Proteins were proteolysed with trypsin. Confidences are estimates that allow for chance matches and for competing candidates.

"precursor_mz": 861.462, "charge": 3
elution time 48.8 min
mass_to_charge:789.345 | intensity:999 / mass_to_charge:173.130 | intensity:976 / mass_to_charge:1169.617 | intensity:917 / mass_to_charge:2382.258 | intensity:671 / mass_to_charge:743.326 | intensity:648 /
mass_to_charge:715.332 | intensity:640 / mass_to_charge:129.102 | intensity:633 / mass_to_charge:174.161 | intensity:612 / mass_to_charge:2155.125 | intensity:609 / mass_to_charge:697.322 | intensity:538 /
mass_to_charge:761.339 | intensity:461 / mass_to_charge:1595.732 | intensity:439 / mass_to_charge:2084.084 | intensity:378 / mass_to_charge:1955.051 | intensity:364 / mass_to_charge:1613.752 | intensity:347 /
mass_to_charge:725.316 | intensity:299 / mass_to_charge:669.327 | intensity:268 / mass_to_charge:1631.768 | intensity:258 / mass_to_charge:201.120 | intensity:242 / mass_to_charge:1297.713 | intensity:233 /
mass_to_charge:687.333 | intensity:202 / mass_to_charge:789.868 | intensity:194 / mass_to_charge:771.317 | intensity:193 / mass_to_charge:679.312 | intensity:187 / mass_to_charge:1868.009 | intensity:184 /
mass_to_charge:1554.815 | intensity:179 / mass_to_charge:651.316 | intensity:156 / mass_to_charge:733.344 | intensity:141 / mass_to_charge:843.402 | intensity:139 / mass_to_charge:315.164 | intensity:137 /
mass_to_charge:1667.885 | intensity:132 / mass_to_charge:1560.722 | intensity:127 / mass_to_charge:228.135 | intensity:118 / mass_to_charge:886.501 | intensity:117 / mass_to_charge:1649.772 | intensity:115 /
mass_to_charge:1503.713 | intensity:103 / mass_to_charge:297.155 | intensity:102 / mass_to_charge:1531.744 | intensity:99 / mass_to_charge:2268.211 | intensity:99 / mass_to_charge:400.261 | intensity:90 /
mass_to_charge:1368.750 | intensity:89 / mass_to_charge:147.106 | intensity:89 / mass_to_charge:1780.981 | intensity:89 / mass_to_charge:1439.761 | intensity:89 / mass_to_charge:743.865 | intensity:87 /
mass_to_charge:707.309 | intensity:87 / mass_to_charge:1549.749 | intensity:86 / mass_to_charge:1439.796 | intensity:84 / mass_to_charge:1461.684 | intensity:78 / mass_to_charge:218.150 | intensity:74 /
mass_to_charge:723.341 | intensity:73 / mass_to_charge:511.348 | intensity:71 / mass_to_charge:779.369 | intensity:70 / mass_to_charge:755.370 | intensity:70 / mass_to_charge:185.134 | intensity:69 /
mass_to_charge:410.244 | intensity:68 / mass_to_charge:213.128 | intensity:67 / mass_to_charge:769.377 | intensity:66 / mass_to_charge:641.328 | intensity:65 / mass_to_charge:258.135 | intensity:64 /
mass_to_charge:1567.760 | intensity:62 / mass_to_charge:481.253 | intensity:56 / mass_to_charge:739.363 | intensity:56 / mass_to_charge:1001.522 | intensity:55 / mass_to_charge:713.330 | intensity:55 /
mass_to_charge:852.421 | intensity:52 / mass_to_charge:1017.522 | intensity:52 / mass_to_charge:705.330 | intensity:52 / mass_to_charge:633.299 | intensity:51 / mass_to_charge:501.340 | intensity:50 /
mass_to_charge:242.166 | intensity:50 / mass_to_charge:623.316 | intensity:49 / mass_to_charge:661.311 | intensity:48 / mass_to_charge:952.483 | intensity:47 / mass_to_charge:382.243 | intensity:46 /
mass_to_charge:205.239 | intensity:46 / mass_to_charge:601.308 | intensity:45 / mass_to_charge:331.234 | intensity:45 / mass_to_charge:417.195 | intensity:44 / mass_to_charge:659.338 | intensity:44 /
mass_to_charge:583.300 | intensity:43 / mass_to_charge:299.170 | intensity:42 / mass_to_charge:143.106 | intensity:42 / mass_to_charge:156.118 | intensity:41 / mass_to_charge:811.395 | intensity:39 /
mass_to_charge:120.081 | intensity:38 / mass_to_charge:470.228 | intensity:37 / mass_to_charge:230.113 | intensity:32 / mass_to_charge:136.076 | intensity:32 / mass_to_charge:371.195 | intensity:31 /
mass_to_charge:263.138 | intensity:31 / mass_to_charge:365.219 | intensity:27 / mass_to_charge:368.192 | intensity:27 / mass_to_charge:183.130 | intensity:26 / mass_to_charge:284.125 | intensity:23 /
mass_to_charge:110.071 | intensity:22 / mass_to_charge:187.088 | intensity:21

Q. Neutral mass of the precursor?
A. With 1.00728 as the proton mass, (m/z − 1.00728) × 3 = 2581.364 Da.

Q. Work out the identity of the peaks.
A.
173.130	a2+
1169.617	y12+
2382.258	y25+
129.102	y1-H2O+
2155.125	y22+
2084.084	y21+
1955.051	y20+
1297.713	y13+
1868.009	y19+
1554.815	y16+
315.164	b4+
1667.885	y17+
228.135	internal-IGG
886.501	y9+
297.155	b4-H2O+
2268.211	y23+
1368.750	y14+
1780.981	y18+
1439.796	y15+
218.150	y2+
410.244	b5-H2O+
1001.522	y10+
501.340	y5+
331.234	y3+
417.195	internal-ESSL
299.170	internal-GGLA
371.195	internal-GLAE
284.125	internal-PAD

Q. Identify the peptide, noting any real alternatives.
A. SIGGLAESSLIDAAKPADAENAGLIAK (99%)

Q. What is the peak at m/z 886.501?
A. What appears at m/z 886.501 is y9+, namely the last 9 residues (AENAGLIAK), charge 1+.

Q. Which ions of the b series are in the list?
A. b4.